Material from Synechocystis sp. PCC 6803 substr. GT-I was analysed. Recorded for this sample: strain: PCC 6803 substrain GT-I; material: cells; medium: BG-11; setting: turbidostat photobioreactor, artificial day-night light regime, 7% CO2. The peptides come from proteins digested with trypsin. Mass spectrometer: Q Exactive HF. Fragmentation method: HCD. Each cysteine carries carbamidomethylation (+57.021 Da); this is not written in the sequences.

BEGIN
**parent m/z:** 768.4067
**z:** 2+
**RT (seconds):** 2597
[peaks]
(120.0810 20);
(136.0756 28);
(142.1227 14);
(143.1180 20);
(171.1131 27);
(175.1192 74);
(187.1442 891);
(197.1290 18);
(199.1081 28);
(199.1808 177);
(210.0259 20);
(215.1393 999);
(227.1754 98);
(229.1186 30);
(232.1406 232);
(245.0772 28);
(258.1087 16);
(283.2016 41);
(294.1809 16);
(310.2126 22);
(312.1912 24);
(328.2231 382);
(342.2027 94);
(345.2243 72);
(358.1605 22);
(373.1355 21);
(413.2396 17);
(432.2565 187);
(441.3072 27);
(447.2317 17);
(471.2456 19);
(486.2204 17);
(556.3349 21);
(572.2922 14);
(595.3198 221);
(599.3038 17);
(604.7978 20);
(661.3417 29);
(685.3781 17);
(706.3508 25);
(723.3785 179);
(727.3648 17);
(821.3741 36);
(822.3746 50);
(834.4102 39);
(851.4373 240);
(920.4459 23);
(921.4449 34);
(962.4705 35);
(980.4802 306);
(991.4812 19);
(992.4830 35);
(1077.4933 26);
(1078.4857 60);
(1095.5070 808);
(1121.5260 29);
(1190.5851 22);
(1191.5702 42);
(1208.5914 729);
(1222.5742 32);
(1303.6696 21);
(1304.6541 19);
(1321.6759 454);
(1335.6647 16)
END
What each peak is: 175.1192 -> y(1); 232.1406 -> y(2); 345.2243 -> y(3); 432.2565 -> y(4); 595.3198 -> y(5); 723.3785 -> y(6); 851.4373 -> y(7); 980.4802 -> y(8); 1095.5070 -> y(9); 1208.5914 -> y(10); 604.7978 -> y(10)(2+); 1321.6759 -> y(11); 661.3417 -> y(11)(2+); 215.1393 -> b(2); 328.2231 -> b(3); 441.3072 -> b(4); 556.3349 -> b(5); 685.3781 -> b(6); 706.3508 -> y(6)-NH3; 834.4102 -> y(7)-NH3; 962.4705 -> y(8)-H2O; 1077.4933 -> y(9)-H2O; 1078.4857 -> y(9)-NH3; 1190.5851 -> y(10)-H2O; 1303.6696 -> y(11)-H2O; 197.1290 -> b(2)-H2O; 310.2126 -> b(3)-H2O; 187.1442 -> a(2); 143.1180 -> IG-CO internal; 171.1131 -> IG internal; 199.1808 -> II-CO internal; 227.1754 -> II internal; 229.1186 -> LD internal; 245.0772 -> DE internal; 258.1087 -> EQ internal; 342.2027 -> ILD internal; 358.1605 -> LDE internal; 373.1355 -> DEQ internal; 471.2456 -> ILDE internal; 486.2204 -> LDEQ internal; 136.0756 -> Imm-Y
Ranking:
  TIILDEQQYSIGR: very high, 99%
Formula: C67H110N18O23
Precursor mass error: -0.2 ppm
Matched intensity: 92%
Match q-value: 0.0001
Residues the ladder does not order: T1-I2